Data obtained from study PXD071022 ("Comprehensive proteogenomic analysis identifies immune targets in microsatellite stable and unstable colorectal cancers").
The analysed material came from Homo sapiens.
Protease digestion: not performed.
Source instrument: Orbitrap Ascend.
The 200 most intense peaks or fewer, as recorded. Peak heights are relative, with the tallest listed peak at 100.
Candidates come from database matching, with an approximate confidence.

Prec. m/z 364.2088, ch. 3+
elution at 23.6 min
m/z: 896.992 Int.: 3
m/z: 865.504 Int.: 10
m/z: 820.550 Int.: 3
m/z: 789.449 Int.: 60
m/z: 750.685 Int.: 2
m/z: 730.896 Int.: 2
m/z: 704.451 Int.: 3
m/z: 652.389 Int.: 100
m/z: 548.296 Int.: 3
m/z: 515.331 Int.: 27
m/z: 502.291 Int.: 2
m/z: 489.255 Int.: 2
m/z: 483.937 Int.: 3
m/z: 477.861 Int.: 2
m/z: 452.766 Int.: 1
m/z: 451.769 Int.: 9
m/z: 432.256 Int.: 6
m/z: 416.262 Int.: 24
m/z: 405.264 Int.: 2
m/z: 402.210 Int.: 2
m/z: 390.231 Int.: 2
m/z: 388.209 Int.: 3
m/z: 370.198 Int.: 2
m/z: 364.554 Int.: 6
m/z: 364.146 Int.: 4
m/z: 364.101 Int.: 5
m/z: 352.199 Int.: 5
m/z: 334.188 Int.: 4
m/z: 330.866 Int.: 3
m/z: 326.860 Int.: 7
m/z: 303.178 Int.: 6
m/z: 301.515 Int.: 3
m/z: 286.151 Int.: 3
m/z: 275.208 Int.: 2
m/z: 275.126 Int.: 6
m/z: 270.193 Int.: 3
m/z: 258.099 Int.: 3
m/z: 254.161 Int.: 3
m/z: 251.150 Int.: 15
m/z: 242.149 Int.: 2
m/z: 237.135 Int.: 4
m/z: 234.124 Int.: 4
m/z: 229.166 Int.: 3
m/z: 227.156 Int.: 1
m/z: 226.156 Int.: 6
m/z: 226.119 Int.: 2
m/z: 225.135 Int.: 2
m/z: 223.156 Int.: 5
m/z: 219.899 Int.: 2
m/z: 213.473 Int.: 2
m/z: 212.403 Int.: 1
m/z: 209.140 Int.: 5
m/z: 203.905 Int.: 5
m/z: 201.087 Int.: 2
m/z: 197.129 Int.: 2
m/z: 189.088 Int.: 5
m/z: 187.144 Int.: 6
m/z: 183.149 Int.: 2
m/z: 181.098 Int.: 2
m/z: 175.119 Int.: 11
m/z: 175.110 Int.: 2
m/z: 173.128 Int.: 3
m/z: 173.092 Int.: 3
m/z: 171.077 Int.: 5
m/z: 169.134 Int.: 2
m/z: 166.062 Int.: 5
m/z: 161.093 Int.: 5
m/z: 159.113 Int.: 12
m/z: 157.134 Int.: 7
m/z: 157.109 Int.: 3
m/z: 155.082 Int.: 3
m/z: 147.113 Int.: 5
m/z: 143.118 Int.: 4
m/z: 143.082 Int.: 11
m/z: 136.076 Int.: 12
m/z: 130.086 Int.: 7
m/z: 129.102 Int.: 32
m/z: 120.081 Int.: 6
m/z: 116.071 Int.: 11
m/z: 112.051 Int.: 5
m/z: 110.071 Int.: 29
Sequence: STLHHVLQR
Assignment confidence: confident
Monoisotopic mass: 1089.6043 Da
Mass error: +0.2 ppm
Backbone bonds with an ion: 8 of 8
Species: Homo sapiens
Measured neutral mass: 1089.605 Da
Order not shown by the fragments: none
Matched peaks:
652.39 → y5
789.45 → y6
110.07 → immonium H
515.33 → y4
416.26 → y3
251.15 → int LH
175.12 → y1
451.77 → y7++
303.18 → y2
275.13 → int HH
209.14 → int HV-CO
161.09 → a2
223.16 → int LH-CO
352.20 → int TLH
189.09 → b2
171.08 → b2-H2O
334.19 → int TLH-H2O
237.14 → int HV
286.15 → y2-NH3
157.11 → y1-H2O
388.21 → int LHH
301.52 → y7+++
502.29 → y8++
489.26 → int TLHH
242.15 → int LQ